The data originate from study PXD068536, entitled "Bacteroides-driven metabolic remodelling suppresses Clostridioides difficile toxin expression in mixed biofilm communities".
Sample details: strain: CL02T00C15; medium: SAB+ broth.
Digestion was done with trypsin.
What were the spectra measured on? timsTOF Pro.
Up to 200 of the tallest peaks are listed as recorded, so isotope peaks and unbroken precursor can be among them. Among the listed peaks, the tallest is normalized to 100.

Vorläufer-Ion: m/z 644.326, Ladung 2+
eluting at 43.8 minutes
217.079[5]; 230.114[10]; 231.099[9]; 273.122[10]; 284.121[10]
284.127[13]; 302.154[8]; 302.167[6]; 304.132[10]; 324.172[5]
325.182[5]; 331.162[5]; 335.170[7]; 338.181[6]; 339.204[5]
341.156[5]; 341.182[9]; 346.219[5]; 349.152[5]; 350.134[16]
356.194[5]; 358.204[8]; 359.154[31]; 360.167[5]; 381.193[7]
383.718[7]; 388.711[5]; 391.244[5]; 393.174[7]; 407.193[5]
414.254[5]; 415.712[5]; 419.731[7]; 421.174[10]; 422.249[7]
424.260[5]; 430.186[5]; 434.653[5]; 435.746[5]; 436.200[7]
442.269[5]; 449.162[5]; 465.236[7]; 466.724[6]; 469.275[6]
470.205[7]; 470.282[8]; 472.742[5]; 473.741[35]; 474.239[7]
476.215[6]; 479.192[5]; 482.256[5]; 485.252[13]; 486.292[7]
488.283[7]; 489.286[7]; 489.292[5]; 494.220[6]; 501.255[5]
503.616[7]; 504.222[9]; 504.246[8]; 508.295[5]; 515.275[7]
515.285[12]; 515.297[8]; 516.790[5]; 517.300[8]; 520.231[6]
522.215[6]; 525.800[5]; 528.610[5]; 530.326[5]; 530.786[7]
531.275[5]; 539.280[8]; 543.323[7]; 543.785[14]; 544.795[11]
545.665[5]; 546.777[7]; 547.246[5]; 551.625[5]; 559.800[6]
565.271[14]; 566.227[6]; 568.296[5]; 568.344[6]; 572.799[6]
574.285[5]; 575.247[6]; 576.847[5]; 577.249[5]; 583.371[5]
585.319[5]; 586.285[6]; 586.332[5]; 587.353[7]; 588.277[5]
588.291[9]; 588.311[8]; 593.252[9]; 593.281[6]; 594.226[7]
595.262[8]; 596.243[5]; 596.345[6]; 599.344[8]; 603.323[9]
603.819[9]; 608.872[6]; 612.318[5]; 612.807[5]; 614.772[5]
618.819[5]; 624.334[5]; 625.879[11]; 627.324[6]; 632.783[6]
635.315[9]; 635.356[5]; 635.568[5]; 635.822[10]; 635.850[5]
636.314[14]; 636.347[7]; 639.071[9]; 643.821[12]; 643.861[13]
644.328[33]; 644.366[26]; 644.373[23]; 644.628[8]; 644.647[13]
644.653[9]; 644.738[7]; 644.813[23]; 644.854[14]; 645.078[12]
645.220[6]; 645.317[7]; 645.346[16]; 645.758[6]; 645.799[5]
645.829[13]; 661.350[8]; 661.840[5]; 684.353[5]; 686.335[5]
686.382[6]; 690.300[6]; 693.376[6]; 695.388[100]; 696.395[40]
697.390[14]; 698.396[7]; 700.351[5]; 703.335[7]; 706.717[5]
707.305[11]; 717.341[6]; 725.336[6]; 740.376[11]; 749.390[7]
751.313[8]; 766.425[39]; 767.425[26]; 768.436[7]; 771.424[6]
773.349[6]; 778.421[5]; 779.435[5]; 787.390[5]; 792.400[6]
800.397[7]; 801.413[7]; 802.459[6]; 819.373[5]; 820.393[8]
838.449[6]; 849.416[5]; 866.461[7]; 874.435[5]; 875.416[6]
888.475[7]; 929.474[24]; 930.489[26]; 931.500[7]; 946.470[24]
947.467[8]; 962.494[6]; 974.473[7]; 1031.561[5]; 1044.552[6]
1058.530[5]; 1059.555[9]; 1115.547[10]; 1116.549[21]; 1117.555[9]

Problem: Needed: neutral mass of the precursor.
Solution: Result 1286.637 Da; calc: (m/z − 1.00728) × 2.

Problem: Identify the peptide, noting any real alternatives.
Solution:
  TAGEYAPLFYR: almost certain, 99%

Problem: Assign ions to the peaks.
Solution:
695.388	y5
696.395	y5 isotope
766.425	y6
359.154	b4
767.425	y6 isotope
929.474	y7
350.134	GEY internal
485.252	y3
635.822	p-H2O++ isotope
230.114	b3
1115.547	y9
593.252	b6
635.315	p-H2O++
749.390	y6-NH3
383.718	y6++
690.300	b7
494.220	a5
575.247	b6-H2O
522.215	b5
338.181	y2
1058.530	y8
331.162	a4

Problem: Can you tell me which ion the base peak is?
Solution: m/z 695.388 is identified as y5, representing the last 5 residues (PLFYR), charge 1+.

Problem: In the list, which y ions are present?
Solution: y2, y3, y5, y6, y7, y8 and y9.